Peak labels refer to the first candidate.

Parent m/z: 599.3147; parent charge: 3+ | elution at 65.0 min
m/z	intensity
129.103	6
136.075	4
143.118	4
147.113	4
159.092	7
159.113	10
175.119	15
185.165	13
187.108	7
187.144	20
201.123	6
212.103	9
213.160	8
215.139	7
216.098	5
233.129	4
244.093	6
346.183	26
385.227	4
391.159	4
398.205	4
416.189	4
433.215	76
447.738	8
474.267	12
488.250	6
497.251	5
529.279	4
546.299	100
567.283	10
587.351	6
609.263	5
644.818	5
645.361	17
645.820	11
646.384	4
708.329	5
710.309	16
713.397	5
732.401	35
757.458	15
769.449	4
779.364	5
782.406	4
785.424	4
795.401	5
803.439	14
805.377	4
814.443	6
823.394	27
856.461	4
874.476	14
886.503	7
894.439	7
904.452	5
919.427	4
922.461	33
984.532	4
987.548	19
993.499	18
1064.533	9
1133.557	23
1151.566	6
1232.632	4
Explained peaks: 159.113 int SV-CO | 175.119 y(1)+ | 185.165 int LV-CO | 187.108 int SV | 187.144 a(2)+ | 201.123 int LS | 213.160 int LV | 215.139 b(2)+ | 216.098 int NE-CO | 244.093 int NE | 346.183 y(3)+ | 416.189 y(4)-NH3+ | 433.215 y(4)+ | 488.250 b(9)-H2O++ | 497.251 b(9)++ | 546.299 y(5)+ | 567.283 b(11)-H2O++ | 645.361 y(6)+ | 710.309 b(6)+ | 732.401 y(7)+ | 785.424 y(8)-H2O+ | 795.401 a(7)+ | 803.439 y(8)+ | 805.377 b(7)-H2O+ | 823.394 b(7)+ | 856.461 y(9)-H2O+ | 874.476 y(9)+ | 904.452 b(8)-H2O+ | 922.461 b(8)+ | 993.499 b(9)+ | 1064.533 b(10)+ | 1133.557 b(11)-H2O+ | 1151.566 b(11)+ | 1232.632 b(12)-H2O+
Plausible peptides:
1) TINEHDLVAASVLSGNR (0.99)
Molecular formula: C75H126N24O27; Theoretical neutral mass: 1794.9224 Da; Precursor error: -0.1 ppm; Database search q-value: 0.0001; Protein: Aconitate hydratase (acnA, A0ABX6EJ83); Residues: 523-539; Measured neutral mass: 1794.922 Da

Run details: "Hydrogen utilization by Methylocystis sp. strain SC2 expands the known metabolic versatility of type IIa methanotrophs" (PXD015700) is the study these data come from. Derived from Methylocystis hydrogenophila. Sample details: strain: SC2; material: cells. Digestion of the proteins employed trypsin. Acquisition was done on Q Exactive.